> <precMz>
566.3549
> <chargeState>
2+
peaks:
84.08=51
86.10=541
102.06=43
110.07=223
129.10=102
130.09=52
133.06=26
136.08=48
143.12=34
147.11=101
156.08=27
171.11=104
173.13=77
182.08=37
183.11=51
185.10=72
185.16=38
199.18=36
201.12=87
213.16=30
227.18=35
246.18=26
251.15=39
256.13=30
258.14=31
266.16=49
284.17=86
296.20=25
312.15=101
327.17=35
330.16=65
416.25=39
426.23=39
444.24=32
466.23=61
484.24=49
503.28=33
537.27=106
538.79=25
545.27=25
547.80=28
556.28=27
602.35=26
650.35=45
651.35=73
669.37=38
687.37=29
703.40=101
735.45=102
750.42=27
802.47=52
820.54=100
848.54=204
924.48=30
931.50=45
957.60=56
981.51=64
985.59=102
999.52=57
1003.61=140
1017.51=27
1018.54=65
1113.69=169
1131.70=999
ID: (fo)-RPLVLQLHK
Confidence: 80%
Close rivals: none of these (20%)
Precursor neutral mass: 1130.695 Da
Peak annotations: 84.08 (imm(K-NH3)), 86.10 (imm(L/I)), 110.07 (imm(H)), 129.10 (y1-H2O), 130.09 (y1-NH3), 147.11 (y1), 185.10 (b1), 266.16 (y2-H2O), 284.17 (y2), 735.45 (b6), 820.54 (a7), 848.54 (b7), 957.60 (a8), 985.59 (b8), 1131.70 (prec)

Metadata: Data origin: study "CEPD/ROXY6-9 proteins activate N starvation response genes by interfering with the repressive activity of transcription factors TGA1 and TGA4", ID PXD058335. This sample is of Arabidopsis thaliana origin. Recorded for this sample: strain: Col-0; material: root; treatment: biotin 150 µM, 1 h; extract: streptavidin pull-down of biotinylated proteins. The peptides come from proteins digested with trypsin. Mass spectrometer: Q Exactive HF. Fragment m/z values are singly charged equivalents where a charge could be assigned, and as recorded otherwise.